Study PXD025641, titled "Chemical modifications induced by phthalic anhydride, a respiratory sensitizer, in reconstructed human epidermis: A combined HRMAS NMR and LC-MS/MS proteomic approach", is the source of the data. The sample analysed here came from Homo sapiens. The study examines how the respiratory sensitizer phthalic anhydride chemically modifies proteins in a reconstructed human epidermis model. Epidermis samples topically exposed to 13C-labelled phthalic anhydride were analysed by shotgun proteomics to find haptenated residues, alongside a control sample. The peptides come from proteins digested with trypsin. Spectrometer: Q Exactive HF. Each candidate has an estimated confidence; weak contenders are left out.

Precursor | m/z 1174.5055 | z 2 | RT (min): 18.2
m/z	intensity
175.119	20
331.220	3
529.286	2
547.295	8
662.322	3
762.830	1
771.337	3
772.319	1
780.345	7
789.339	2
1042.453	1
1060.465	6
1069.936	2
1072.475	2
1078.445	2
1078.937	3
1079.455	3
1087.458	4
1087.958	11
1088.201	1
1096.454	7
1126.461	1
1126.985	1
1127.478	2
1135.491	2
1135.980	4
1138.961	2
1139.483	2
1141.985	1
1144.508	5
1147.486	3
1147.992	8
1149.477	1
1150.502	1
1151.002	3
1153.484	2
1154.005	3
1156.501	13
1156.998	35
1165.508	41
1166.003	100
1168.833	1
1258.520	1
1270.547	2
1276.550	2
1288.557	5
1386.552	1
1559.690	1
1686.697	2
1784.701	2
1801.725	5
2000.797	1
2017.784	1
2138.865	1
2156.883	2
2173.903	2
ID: QGSSVSQDRDSEGHSEDSERR (0.90)
Modified residues: none | Elemental formula: C88H142N34O42 | Precursor mass error: -2.4 ppm | Bond coverage: 7 of 20 | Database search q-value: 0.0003 | Organism: Homo sapiens | Precursor neutral mass: 2346.996 Da | Residues whose order the peaks leave open: Q1-D8, R9-D10, S11-E12, G13-E16, S18-E19
Fragment matches:
175.12  y1
331.22  y2
529.29  y4-H2O
547.30  y4
662.32  y5
772.32  b8-NH3
780.35  y13(2+)
789.34  b8
1042.45  b10-H2O
1060.47  b10
1072.48  y9
1078.45  b20-H2O(2+)
1078.94  b20-NH3(2+)
1087.46  b20(2+)
1165.51  precursor-H2O(2+)
1166.00  precursor-NH3(2+)
1258.52  b12-H2O
1270.55  y11-H2O
1276.55  b12
1288.56  y11
1386.55  y12-NH3
1559.69  y13
1686.70  b16
1784.70  b17-NH3
1801.73  b17
2017.78  b19
2156.88  b20-NH3
2173.90  b20